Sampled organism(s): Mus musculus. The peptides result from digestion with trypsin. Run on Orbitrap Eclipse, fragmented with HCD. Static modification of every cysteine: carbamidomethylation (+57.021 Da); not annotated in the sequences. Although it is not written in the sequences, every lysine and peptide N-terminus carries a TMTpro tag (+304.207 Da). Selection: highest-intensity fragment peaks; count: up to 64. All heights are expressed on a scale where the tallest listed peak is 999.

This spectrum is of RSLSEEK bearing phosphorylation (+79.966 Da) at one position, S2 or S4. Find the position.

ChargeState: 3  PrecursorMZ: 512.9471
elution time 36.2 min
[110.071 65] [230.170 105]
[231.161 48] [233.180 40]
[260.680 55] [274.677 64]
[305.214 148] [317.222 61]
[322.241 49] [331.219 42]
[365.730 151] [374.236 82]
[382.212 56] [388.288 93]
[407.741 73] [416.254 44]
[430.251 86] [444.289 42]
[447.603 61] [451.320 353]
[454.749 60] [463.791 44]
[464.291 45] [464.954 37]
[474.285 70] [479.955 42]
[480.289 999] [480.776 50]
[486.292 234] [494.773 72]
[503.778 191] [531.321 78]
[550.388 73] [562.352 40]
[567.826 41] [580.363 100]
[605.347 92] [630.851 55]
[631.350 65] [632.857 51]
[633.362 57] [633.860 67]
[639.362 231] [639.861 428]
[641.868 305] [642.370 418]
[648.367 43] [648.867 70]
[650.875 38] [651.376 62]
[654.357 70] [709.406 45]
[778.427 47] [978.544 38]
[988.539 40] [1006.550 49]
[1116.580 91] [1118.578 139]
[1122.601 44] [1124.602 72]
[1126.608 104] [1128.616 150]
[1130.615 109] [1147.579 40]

S4 fits b(2) 2+ at 274.677 and b(3) 2+ at 331.219; the alternative, S2, fails to. Result: site S4, RSLS[Phospho]EEK.

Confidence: good
Peak labels: 231.161: b(1) 2+ | 274.677: b(2) 2+ | 305.214: whole tag | 331.219: b(3) 2+ | 365.730: b(4)-H3PO4 2+ | 430.251: b(5)-H3PO4 2+ | 451.320: y(1) | 480.289: parent-H3PO4 3+ | 494.773: b(6)-H3PO4 2+ | 531.321: b(2)-NH3 | 562.352: y(2)-H2O | 580.363: y(2) | 709.406: y(3) | 778.427: y(4)-H3PO4 | 978.544: y(6)-H3PO4 | 988.539: b(6)-H3PO4